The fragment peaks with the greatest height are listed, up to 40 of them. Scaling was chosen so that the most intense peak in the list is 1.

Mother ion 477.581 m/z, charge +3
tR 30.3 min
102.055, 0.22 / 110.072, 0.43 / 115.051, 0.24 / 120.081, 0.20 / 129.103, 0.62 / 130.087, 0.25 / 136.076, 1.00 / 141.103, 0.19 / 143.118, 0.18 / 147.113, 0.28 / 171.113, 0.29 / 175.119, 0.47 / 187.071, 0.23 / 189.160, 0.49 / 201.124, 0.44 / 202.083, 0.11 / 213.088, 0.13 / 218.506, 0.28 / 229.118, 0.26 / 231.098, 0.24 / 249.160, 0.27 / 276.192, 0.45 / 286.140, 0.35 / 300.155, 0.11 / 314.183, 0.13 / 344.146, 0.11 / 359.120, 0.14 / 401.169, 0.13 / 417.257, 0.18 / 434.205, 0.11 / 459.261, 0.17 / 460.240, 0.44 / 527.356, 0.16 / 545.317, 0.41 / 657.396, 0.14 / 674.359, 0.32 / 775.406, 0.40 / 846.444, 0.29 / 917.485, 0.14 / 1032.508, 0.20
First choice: LGDIDAATEQK(gg)R, 99%
Mods: a diglycine remnant of ubiquitin on K11; Elemental formula: C58H99N19O23; Calculated monoisotopic mass: 1429.7161 Da; Source protein: Oxysterol-binding protein-related protein 10 (OSBPL10, Q9BXB5); Position in protein: 711-722; Organism: Homo sapiens; Residues whose order the peaks leave open: L1-G2
Assigned peaks: 175.119 = y1, 545.317 = y3, 775.406 = y5, 286.140 = b3, 674.359 = y4, 171.113 = b2, 846.444 = y6, 102.055 = imm. E, 1032.508 = y8, 417.257 = y2, 143.118 = a2, 917.485 = y7, 401.169 = int. GDID, 300.155 = int. IDA, 344.146 = int. DID

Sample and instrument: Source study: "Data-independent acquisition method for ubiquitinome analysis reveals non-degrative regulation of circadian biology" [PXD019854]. The sample is from Homo sapiens. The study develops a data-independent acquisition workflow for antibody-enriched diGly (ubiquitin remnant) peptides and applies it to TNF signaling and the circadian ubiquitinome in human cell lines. The sample: strain: U2OS; material: cells; treatment: MG132 (proteasome inhibitor); dose: 10 µM; time: 4 h; medium: DMEM with 10% fetal bovine serum; extract: diGly (K-ε-GG) antibody enrichment; fraction: pool P1. For digestion, trypsin was used. Fragmentation was carried out by HCD, with Q Exactive as the instrument.